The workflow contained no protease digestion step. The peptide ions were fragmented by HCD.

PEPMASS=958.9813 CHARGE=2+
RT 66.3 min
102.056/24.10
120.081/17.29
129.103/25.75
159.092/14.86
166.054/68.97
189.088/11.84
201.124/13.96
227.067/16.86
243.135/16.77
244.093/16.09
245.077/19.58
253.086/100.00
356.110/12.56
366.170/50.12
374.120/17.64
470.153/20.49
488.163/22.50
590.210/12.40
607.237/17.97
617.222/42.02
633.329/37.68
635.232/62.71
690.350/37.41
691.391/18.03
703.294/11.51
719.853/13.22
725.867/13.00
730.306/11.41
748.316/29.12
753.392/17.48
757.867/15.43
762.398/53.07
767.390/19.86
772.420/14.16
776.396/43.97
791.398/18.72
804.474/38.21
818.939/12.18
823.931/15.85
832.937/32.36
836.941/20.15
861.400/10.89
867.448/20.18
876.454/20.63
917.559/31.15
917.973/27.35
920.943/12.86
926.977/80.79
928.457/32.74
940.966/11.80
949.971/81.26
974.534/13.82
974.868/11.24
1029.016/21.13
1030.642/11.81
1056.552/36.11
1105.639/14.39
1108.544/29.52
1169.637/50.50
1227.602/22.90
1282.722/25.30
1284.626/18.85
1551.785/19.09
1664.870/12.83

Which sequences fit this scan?
EDENFILKHTGPGILSM[Oxidation] (very high, 99%)

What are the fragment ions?
166.054 → y1
253.086 → y2
366.170 → y3
633.329 → y6
690.350 → y7
791.398 → y8
928.457 → y9
1056.552 → y10
1169.637 → y11
1282.722 → y12
772.420 → y14^2+
836.941 → y15^2+
245.077 → b2
374.120 → b3
488.163 → b4
635.232 → b5
748.316 → b6
861.400 → b7
1227.602 → b10
1284.626 → b11
719.853 → b13^2+
1551.785 → b14
776.396 → b14^2+
1664.870 → b15
832.937 → b15^2+
876.454 → b16^2+
189.088 → y2-CH4SO
1105.639 → y11-CH4SO
227.067 → b2-H2O
356.110 → b3-H2O
470.153 → b4-H2O
617.222 → b5-H2O
730.306 → b6-H2O
1108.544 → b9-H2O
767.390 → b14-H2O^2+
823.931 → b15-H2O^2+
867.448 → b16-H2O^2+
102.056 → a1
607.237 → a5
926.977 → precursor-CH4SO^2+
949.971 → precursor-H2O^2+
201.124 → internal LS
244.093 → internal EN
120.081 → imm. F

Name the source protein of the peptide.
Peptidyl-prolyl cis-trans isomerase A (Ppia, P17742), residues 84 to 100.

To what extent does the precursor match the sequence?
+6.8 ppm, based on a calculated m/z of 958.9748.

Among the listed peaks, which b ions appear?
b2, b3, b4, b5, b6, b7, b10, b11, b13, b14, b15 and b16.